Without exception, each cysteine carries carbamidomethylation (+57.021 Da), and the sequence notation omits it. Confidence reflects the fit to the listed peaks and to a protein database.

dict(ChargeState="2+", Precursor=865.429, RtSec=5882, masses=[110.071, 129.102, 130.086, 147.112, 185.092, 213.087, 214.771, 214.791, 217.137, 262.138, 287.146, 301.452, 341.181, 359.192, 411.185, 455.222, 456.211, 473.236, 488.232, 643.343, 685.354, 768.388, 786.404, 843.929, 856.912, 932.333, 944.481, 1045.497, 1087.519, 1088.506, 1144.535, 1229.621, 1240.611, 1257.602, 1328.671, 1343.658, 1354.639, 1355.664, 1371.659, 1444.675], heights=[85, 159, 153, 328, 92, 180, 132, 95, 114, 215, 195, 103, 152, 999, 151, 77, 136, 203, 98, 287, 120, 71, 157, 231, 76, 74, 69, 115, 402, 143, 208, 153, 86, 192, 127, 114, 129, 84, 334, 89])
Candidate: (carb)-SRPTSITWDGLNPDK 0.85
Formula: C74H116N22O26
Monoisotopic mass: 1728.8431 Da
Explained intensity: 77%
From protein: Phosphatidylethanolamine-binding protein 1 (PEBP1, A0A8D1IYQ4)
Protein positions: 48-62
Precursor neutral mass: 1728.843 Da
Fragment annotation:
m/z 359.192: y3
m/z 1087.519: b9
m/z 1371.659: b12
m/z 147.112: y1
m/z 643.343: y6
m/z 262.138: y2
m/z 1144.535: b10
m/z 473.236: y4
m/z 287.146: b2
m/z 1257.602: b11
m/z 213.087: int. PD
m/z 129.102: y1-H2O
m/z 786.404: b7
m/z 1229.621: a11
m/z 130.086: y1-NH3
m/z 341.181: y3-H2O
m/z 456.211: y4-NH3
m/z 1354.639: b12-NH3
m/z 1328.671: y12-H2O
m/z 685.354: b6
m/z 1045.497: y9
m/z 185.092: int. PD-CO
m/z 1240.611: b11-NH3
m/z 455.222: y4-H2O
m/z 856.912: prec-NH3 2+
m/z 768.388: b7-H2O

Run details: Species of origin: Sus scrofa domesticus. Digestion enzyme: trypsin. The mass spectrometer used was Q Exactive HF, with HCD as the fragmentation method.